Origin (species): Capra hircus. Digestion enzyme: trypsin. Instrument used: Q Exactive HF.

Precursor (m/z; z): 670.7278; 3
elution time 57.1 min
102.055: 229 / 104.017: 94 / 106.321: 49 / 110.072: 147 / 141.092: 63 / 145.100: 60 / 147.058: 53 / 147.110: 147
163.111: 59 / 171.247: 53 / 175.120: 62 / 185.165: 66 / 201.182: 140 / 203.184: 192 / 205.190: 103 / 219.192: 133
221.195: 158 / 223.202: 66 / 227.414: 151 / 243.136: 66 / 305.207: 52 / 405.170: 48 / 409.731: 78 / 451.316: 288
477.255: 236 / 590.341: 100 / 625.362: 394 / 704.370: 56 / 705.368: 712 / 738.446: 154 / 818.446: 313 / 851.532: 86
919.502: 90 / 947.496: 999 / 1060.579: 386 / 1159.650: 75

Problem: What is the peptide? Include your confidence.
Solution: [iTRAQ8plex]-GDLDLELVLLC[Propionamide]K[iTRAQ8plex]
Estimated probability: 0.90
Lower-ranked matches: none

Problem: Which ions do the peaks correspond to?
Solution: 102.055 is immonium E | 451.316 is y1+ | 477.255 is b2+ | 590.341 is b3+ | 625.362 is y2+ | 705.368 is b4+ | 738.446 is y3+ | 818.446 is b5+ | 851.532 is y4+ | 919.502 is a6+ | 947.496 is b6+ | 1060.579 is b7+ | 1159.650 is b8+

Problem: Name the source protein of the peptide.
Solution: Interleukin enhancer binding factor 3 (ILF3, A0A452FZX1), residues 106 to 117.

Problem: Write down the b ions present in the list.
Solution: b2, b3, b4, b5, b6, b7 and b8.

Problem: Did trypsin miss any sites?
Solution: No missed sites.